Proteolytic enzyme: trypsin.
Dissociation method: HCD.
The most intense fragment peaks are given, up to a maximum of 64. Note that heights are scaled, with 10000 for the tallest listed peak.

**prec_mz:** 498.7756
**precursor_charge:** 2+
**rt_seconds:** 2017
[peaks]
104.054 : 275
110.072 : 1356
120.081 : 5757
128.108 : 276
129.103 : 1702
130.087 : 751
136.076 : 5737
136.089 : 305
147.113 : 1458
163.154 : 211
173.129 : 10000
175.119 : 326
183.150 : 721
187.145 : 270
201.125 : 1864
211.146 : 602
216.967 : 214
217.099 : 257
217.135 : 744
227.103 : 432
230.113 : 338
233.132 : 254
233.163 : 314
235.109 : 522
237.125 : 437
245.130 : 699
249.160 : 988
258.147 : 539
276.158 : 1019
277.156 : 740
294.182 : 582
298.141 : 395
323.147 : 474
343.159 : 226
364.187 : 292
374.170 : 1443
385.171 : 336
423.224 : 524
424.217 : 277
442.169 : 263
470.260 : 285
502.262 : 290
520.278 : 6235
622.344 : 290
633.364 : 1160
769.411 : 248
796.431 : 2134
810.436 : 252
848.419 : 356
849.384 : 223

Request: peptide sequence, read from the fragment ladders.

Charge 2+ and m/z 498.7756 put the neutral mass of the precursor at 995.537 Da.

y ions read from the C-terminal end; the starting point is water plus a proton (19.018):
y1 147.113: +128.095 = K
y2 276.158: +129.045 = E
y3 423.224: +147.066 = F
y4 520.278: +97.054 = P
y5 633.364: +113.086 = L/I
y6 796.431: +163.067 = Y
End of the y ladder to MH+: 200.11 = possibly L/I + S, or T + V (order not shown)

b-ion series, N-terminus onward, starting at 1.007 (a proton):
b2 201.125: +200.118 = possibly L/I + S, or T + V (order not shown)
b3 364.187: +163.062 = Y

Combined: <200.118>YLPFEK. These steps give only the mass of each gap. L = Leu or Ile.

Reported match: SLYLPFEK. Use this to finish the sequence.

SL weighs 200.116, for the gap of 200.118.
The peptide's calculated mass is 995.533 Da.

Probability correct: 0.99
Fragment ions: y_1+ +K at 147.113; y_2+ +E at 276.158; y_3+ +F at 423.224; y_4+ +P at 520.278; y_5+ +L at 633.364; y_6+ +Y at 796.431; b_2+ +SL at 201.125; b_3+ +Y at 364.187; y_1-H2O+ at 129.103; y_1-NH3+ at 130.087; y_2-H2O+ at 258.147; y_4-H2O+ at 502.262; a_2+ at 173.129; internal LP-CO at 183.150; internal LP at 211.146; internal PF-CO at 217.135; internal PF at 245.130; internal LY-CO at 249.160; internal LY at 277.156; internal PFE at 374.170; immonium F at 120.081; immonium Y at 136.076